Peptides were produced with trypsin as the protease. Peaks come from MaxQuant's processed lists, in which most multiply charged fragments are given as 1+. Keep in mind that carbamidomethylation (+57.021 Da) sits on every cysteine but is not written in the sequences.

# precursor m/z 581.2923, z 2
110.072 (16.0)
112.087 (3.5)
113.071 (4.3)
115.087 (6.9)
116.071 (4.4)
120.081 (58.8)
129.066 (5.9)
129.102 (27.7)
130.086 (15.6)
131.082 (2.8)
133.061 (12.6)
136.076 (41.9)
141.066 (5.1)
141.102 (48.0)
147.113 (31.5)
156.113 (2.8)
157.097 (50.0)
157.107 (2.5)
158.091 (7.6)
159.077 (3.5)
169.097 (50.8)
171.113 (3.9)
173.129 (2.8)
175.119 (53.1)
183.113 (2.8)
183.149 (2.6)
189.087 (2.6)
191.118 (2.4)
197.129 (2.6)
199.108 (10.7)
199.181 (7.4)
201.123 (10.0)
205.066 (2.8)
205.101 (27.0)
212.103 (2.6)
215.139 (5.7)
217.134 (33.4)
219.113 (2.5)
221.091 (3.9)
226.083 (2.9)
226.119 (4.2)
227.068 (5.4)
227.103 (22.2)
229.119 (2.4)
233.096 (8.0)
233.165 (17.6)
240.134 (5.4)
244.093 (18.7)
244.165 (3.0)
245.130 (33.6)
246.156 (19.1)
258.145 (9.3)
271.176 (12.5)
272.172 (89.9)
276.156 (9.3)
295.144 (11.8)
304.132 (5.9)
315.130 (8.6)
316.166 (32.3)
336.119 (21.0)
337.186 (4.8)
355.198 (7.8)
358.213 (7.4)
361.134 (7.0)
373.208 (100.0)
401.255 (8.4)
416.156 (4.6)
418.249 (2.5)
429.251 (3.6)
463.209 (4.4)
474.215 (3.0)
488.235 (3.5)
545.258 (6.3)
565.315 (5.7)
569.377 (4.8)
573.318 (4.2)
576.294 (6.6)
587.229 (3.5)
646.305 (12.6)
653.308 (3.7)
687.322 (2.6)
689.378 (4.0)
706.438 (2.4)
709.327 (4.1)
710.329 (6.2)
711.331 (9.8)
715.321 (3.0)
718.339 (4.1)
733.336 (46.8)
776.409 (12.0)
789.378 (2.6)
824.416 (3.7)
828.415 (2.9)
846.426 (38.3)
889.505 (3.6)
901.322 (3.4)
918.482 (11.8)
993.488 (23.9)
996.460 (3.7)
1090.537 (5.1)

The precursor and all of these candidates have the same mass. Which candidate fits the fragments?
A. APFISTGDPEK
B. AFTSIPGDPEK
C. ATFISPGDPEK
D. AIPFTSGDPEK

A. A count of matched b and y ions gives 14 for A, 8 for B, 7 for C and 9 for D.

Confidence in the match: secure, 99%
Labelled peaks: 120.081 [Imm-F]; 129.102 [y1-H2O]; 130.086 [y1-NH3]; 141.102 [a2]; 147.113 [y1]; 169.097 [b2]; 258.145 [y2-H2O]; 276.156 [y2]; 316.166 [b3]; 355.198 [y3-H2O]; 358.213 [internal PFI]; 361.134 [internal STGD]; 373.208 [y3]; 401.255 [a4]; 429.251 [b4]; 488.235 [y4]; 545.258 [y5]; 646.305 [y6]; 715.321 [y7-H2O]; 733.336 [y7]; 789.378 [b8]; 828.415 [y8-H2O]; 846.426 [y8]; 993.488 [y9]; 1090.537 [y10]